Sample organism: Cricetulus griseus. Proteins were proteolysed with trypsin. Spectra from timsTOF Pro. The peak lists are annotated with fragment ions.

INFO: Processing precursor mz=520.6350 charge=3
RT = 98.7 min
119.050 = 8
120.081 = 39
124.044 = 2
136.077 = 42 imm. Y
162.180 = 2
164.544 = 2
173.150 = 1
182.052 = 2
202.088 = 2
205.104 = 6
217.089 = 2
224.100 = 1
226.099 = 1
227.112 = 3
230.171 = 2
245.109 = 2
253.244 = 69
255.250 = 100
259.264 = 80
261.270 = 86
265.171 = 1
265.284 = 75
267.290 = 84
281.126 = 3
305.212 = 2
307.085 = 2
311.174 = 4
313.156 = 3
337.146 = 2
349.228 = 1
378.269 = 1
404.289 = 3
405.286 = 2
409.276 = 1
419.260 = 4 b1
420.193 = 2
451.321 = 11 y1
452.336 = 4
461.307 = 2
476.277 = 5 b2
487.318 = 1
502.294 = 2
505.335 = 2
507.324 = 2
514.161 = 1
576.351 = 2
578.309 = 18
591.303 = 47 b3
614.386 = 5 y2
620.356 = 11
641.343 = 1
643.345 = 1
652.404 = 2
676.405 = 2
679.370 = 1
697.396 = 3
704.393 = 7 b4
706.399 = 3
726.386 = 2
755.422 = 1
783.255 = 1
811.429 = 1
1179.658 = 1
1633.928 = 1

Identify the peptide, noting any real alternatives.
[TMTpro]-NGDILEYK[TMTpro]
Certainty: 98%

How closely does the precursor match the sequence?
Calculation gives m/z 520.6357, hence an error of -1.3 ppm.